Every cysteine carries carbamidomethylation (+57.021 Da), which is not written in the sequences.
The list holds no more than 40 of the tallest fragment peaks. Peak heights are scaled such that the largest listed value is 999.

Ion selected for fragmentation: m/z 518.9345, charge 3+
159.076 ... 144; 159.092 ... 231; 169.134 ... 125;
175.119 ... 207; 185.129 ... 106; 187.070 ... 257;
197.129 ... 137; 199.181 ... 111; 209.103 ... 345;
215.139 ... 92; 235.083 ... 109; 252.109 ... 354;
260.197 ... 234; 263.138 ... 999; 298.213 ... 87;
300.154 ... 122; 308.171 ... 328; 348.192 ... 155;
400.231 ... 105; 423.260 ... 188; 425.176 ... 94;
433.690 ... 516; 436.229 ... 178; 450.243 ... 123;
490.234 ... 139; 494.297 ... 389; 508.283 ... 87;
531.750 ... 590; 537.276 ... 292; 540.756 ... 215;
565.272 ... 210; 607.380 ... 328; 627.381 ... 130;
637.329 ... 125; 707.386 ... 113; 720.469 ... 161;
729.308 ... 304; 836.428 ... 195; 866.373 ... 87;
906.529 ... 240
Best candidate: NHCAFVHLTLVPF 0.99
Monoisotopic mass: 1553.7813 Da; Mass error: +0.2 ppm; Matched intensity: 38%; Backbone bonds with an ion: 6 of 12; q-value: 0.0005; Source protein: CTP synthase (pyrG, Q1LPI8); Location: 171-183; Order taken from the database: N1-H2, C3-V6, L10-V11, P12-F13
Ions assigned:
263.14,y2
531.75,b9-H2O++
433.69,b7++
252.11,b2
729.31,b6
540.76,b9++
490.23,b8++
235.08,b2-NH3
425.18,b7-NH3++
866.37,b7

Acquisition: The biological source of the sample is Cupriavidus metallidurans CH34. Proteins were proteolysed with trypsin. Setup: Orbitrap Exploris 480, HCD.